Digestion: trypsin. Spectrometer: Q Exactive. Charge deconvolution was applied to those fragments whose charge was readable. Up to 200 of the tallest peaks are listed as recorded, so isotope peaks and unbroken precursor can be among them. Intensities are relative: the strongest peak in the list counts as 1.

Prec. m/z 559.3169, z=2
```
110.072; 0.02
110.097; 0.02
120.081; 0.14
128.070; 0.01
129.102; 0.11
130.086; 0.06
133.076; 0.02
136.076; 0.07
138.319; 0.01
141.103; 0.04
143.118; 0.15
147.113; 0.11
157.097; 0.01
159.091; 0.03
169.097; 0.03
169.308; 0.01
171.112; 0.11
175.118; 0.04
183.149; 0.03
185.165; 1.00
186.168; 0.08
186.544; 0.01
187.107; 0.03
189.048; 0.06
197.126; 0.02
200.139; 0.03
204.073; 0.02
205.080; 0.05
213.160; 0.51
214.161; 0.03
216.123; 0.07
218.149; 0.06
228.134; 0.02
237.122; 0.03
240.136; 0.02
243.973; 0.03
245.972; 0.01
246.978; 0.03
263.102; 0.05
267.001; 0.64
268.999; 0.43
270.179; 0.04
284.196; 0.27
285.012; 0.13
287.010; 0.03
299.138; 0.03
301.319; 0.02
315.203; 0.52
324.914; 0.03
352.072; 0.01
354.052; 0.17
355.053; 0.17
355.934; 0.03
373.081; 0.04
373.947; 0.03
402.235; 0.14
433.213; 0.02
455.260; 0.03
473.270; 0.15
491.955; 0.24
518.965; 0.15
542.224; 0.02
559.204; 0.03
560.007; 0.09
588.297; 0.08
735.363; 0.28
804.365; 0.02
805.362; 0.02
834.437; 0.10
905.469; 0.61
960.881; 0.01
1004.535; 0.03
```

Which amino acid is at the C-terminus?
It is lysine (K).

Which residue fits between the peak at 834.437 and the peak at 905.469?
Here the gap is 71.032, a match for alanine (A) with its residue mass of 71.037.

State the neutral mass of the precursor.
Computed: 1116.619 Da. Method: (m/z − 1.00728) × 2.

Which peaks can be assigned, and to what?
Imm-F 120.08, y1-18 129.10, y1-17 130.09, int PA-28 141.10, int VA-28 143.12, y1 147.11, int PA 169.10, int VA 171.11, a2 185.17, a2 iso1 186.17, y2-18 200.14, b2 213.16, b2 iso1 214.16, y2 218.15, y5-18^2 228.13, int FD 263.10, int VAV 270.18, b3 284.20, y3 315.20, y4 402.24, y5-18 455.26, y5 473.27, y6 588.30, y7 735.36, y8 834.44, y9 905.47, y10 1004.54

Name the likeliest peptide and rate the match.
  IVAVFDASPAK (prob. 99%)